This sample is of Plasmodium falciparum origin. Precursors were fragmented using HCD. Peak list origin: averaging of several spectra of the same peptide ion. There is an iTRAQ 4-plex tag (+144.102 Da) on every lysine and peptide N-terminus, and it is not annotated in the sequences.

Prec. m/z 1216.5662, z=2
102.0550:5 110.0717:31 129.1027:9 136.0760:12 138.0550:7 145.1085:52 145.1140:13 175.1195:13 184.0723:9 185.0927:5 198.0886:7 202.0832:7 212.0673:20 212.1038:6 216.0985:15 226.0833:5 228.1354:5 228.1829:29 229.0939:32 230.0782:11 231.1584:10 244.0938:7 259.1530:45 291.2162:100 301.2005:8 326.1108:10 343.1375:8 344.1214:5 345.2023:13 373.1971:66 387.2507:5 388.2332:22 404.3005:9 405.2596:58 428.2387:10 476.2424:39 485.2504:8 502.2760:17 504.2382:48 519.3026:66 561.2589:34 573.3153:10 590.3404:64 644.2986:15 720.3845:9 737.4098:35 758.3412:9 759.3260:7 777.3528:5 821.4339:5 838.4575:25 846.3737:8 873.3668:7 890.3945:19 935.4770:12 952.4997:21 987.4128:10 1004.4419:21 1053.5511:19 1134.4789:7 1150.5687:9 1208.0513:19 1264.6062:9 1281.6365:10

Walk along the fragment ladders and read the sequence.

Converting the precursor at m/z 1216.5662 (2+) to neutral mass gives 2431.118 Da.

Stepping through the y ions from the C-terminus, beginning from water plus a proton (19.018):
y1 291.2162: +272.1984 = K(+144.10)
y2 405.2596: +114.0434 = N
y3 519.3026: +114.0430 = N
y4 590.3404: +71.0378 = A
y5 737.4098: +147.0694 = F
y6 838.4575: +101.0477 = T
y7 952.4997: +114.0422 = N
y8 1053.5511: +101.0514 = T
y10 1281.6365: +228.0854 = a mass that would fit M + P, or N + N
Gap between the last y ion and the whole peptide (MH+): 1150.49 = a gap that this step does not resolve

Starting from a proton (1.007), the b series reads from the N-terminus:
b1 259.1530: +258.1457 = N with the terminal +144.10
b2 373.1971: +114.0441 = N
b3 504.2382: +131.0411 = M
b4 561.2589: +57.0207 = G
b(n) 890.3945: +329.1356 = a gap that this step does not resolve
b(n) 1004.4419: +114.0474 = N

From b 1004.4419, y 1281.6365 and the neutral mass: 147.05 = F

Reading, N- to C-terminus: NNMG<gap 329.1356>NF<gap 228.0854>TNTFANNK (unresolved stretches are given as masses).

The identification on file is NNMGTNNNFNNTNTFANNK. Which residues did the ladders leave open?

TNN weighs 329.134, for the gap of 329.1356.
NN weighs 228.086, for the gap of 228.0854.
Peptide mass: 2431.118 Da (calculated).

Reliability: 99%
Peaks accounted for:
- y1+, 291.2162
- y2+, 405.2596
- y3+, 519.3026
- y4+, 590.3404
- y5+, 737.4098
- y6+, 838.4575
- y7+, 952.4997
- y8+, 1053.5511
- y10+, 1281.6365
- b1+, 259.1530
- b2+, 373.1971
- b3+, 504.2382
- b4+, 561.2589
- b7+, 890.3945
- b8+, 1004.4419
- y2-H2O+, 387.2507
- y2-NH3+, 388.2332
- y3-NH3+, 502.2760
- y4-NH3+, 573.3153
- y5-NH3+, 720.3845
- y6-NH3+, 821.4339
- y7-NH3+, 935.4770
- y9-NH3+, 1150.5687
- y10-NH3+, 1264.6062
- b5-H2O+, 644.2986
- b6-H2O+, 758.3412
- b6-NH3+, 759.3260
- b7-NH3+, 873.3668
- b8-NH3+, 987.4128
- b9-NH3+, 1134.4789
- a1+, 231.1584
- a2+, 345.2023
- a3+, 476.2424
- precursor-NH3++, 1208.0513
- int TN-H2O, 198.0886
- int TN, 216.0985
- int NN, 229.0939
- int NNN, 343.1375
- tag ion, 145.1085